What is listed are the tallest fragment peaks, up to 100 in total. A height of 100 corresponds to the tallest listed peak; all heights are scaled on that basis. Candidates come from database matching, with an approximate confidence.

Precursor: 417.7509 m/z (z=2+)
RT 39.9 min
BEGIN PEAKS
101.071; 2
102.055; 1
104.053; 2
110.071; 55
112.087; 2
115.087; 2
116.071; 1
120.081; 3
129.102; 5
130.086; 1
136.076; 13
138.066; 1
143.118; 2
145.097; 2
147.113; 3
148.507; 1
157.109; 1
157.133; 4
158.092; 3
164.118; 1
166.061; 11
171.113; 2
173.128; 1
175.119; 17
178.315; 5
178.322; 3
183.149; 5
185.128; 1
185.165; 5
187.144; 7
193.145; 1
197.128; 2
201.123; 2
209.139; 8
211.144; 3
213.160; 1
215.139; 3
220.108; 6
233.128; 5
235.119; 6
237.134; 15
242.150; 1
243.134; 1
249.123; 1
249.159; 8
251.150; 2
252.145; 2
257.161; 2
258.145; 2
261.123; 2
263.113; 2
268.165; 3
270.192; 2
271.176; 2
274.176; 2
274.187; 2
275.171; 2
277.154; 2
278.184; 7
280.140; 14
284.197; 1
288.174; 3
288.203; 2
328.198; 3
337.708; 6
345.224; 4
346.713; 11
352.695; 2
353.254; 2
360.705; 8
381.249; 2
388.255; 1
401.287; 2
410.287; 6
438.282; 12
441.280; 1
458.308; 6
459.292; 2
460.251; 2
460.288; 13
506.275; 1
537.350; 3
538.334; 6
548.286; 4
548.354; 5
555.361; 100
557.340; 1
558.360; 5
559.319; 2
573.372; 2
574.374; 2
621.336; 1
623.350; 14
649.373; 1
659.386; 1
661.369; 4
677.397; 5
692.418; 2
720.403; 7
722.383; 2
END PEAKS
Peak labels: y5 at 555.361 | H immonium at 110.071 | y1 at 175.119 | b2 at 280.140 | y6^2 at 346.713 | y5^2 at 278.184 | y4 at 458.308 | int HP at 235.119 | y5-NH3 at 538.334 | int PI-CO at 183.149 | y3 at 345.224 | y1-NH3 at 158.092 | y3-NH3 at 328.198 | int PIG at 268.165 | int PI at 211.144 | y6 at 692.418 | int IG at 171.113 | y2-H2O at 270.192 | y2-NH3 at 271.176 | y2 at 288.203 | a1 at 115.087 | int IG-CO at 143.118 | int PIGI at 381.249 | a2 at 252.145 | R-NH3 immonium at 112.087 | int IGI at 284.197 | y4-NH3 at 441.280 | y1-H2O at 157.109
Peptide: [Carbamyl]-VHPIGIR
Estimated confidence: probable, 90%
Modified residues: carbamylation on the N-terminus | Molecular formula: C37H63N13O9 | Monoisotopic mass: 833.4872 Da | Precursor mass error: +0.1 ppm | Bonds covered: 6 of 6 | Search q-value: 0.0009 | Measured neutral mass: 833.487 Da

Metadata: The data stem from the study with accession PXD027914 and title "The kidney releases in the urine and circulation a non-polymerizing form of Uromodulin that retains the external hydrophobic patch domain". The study asks whether a non-polymerizing form of uromodulin that keeps the external hydrophobic patch (THP+EHP) exists in urine and serum. Uromodulin was immunoprecipitated from human urine (after removing polymerizing THP) or from serum and digested with trypsin or chymotrypsin to map its C terminus by LC-MS/MS with different fragmentation modes. Sample conditions: organism: Homo sapiens; method: Orbitrap Fusion Lumos, trypsin digest, EThcD. Proteins were cut into peptides with trypsin. Fragmentation: HCD.